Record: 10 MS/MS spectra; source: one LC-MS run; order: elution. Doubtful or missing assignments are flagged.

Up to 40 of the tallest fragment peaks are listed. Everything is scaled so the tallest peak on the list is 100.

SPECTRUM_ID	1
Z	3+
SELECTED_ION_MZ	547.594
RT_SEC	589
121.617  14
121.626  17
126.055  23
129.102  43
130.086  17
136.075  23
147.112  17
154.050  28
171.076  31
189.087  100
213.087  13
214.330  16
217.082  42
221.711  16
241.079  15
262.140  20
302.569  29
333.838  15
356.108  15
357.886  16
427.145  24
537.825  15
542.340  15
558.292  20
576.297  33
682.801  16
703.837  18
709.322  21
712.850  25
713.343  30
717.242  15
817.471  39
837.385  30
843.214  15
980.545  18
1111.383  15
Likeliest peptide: SEEEDAYIKGKEDK (90%)
Molecular formula: C69H109N17O29; Bond coverage: 6 of 13; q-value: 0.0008; Order taken from the database: S1-E2, E3-A6, I8-K9, G10-E12
Identified fragments: 189.087: a2 | 129.102: y1-18 | 217.082: b2 | 817.471: y7 | 576.297: y5 | 712.850: y12(2+) | 136.075: immonium Y | 558.292: y5-18 | 262.140: y2 | 703.837: y12-18(2+) | 980.545: y8 | 130.086: y1-17 | 147.112: y1

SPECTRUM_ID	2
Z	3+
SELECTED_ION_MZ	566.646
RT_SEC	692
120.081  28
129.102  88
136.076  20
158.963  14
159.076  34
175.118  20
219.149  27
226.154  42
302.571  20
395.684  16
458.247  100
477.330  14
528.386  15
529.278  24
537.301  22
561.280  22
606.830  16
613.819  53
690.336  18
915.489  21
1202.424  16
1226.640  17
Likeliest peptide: FVPKPVDPKEEKER (90%)
Molecular formula: C77H124N20O23; Bond coverage: 4 of 13; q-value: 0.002; Order taken from the database: F1-K4, P5-D7, P8-K9, E10-E13
Identified fragments: 458.247: y7(2+) | 613.819: y10(2+) | 226.154: PK internal | 120.081: immonium F | 219.149: a2 | 537.301: PKPVD internal | 915.489: y7 | 175.118: y1 | 690.336: y5 | 1226.640: y10

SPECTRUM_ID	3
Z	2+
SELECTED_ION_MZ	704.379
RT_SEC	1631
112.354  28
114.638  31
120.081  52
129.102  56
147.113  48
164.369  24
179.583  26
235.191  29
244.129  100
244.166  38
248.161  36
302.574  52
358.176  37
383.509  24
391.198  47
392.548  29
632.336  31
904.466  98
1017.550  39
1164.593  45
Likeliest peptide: SGVFLGSKDEIQK (90%)
Molecular formula: C62H102N16O21; Bond coverage: 5 of 12; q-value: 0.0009; Order taken from the database: S1-V3, G6-K8, D9-Q12
Identified fragments: 244.129: b3 | 904.466: y8 | 129.102: y1-18 | 120.081: immonium F | 147.113: y1 | 391.198: b4 | 1017.550: y9 | 632.336: y5

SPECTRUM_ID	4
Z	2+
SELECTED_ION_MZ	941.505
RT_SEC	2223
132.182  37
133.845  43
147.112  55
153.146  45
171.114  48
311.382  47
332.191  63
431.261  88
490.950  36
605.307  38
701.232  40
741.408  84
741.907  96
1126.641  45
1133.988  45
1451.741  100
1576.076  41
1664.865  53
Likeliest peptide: AVTEGPAAVREQLEVNAK (90%)
Molecular formula: C80H136N24O28; Bond coverage: 7 of 17; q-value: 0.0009; Order taken from the database: A1-V2, T3-E4, G5-Q12, L13-E14
Identified fragments: 1451.741: b14 | 741.907: y14(2+) M+1 | 431.261: y4 | 741.408: y14(2+) | 332.191: y3 | 147.112: y1 | 1664.865: b16 | 171.114: b2 | 605.307: b12(2+)

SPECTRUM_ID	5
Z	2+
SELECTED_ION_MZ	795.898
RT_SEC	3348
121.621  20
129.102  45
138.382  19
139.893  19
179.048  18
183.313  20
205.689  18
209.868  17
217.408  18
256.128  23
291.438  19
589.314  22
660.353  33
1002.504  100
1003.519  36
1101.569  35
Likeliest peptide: ATTSEVGDAVAAELEK (90%)
Molecular formula: C66H111N17O28; Bond coverage: 4 of 15; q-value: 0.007; Order taken from the database: A1-E5, G7-V10, A12-K16
Identified fragments: 1002.504: y10 | 129.102: y1-18 | 1101.569: y11 | 660.353: y6 | 256.128: b3-18 | 589.314: y5

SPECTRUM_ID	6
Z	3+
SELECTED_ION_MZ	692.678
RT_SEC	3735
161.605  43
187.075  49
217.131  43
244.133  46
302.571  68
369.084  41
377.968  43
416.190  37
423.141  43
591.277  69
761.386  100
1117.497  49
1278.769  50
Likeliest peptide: VNDDEKWMVVVGISSQGGR (60%)
Identified fragments: 761.386: y8 | 591.277: y6 | 1117.497: b9

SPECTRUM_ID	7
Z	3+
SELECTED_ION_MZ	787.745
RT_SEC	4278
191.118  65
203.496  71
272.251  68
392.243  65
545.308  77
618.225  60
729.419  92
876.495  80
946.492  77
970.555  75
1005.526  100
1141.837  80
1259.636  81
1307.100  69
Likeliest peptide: VYALDRLDEPSPEFAIIQER (90%)
Molecular formula: C106H165N27O34; Bond coverage: 6 of 19; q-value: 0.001; Order taken from the database: V1-D8, E9-S11, A15-I16, I17-R20
Identified fragments: 1005.526: y8 | 729.419: y6 | 1259.636: b11 | 876.495: y7 | 545.308: y4 | 946.492: b8

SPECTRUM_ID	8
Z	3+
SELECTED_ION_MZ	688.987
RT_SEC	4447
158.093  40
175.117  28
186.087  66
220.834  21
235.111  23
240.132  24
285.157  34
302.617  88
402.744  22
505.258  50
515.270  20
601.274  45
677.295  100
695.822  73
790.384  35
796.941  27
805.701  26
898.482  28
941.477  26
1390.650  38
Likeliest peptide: NAVDFQPPEYNIGDWSGR (90%)
Molecular formula: C92H129N25O30; Bond coverage: 7 of 17; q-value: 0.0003; Order taken from the database: N1-A2, D4-Q6, P7-N11, G13-D14, W15-G17
Identified fragments: 677.295: y6 | 695.822: y12(2+) | 186.087: b2 | 505.258: y4 | 158.093: a2 | 1390.650: y12 | 790.384: y7 | 285.157: b3 | 175.117: y1

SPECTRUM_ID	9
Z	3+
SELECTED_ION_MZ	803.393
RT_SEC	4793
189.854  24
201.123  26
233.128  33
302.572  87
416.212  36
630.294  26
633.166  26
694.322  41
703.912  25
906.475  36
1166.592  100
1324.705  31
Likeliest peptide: QLHLDEFSNASPYVIMFGPDK (60%)
Identified fragments: 1166.592: y10 | 694.322: y6 | 906.475: y8 | 416.212: y4

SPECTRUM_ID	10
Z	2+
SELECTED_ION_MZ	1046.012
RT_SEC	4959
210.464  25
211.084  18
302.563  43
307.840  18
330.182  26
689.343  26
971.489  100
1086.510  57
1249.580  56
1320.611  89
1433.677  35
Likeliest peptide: FSLYFLAYDGPQSLQGER (90%)
Molecular formula: C97H139N23O29; Bond coverage: 6 of 17; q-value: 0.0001; Order taken from the database: F1-F5, G10-Q12, S13-R18
Identified fragments: 971.489: y9 | 1320.611: y12 | 1086.510: y10 | 1249.580: y11 | 1433.677: y13 | 330.182: b3-18 | 689.343: y6

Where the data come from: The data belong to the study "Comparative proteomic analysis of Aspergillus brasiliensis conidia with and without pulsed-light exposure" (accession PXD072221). Material from Aspergillus brasiliensis CBS 101740 was analysed. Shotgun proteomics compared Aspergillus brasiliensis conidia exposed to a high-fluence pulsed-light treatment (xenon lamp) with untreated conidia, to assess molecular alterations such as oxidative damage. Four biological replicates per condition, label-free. Recorded for this sample: strain: CBS 101740; material: conidia; treatment: pulsed light; dose: 1.24 J/cm2. The enzyme used for digestion was trypsin. Measurements were performed with Q Exactive HF as the instrument.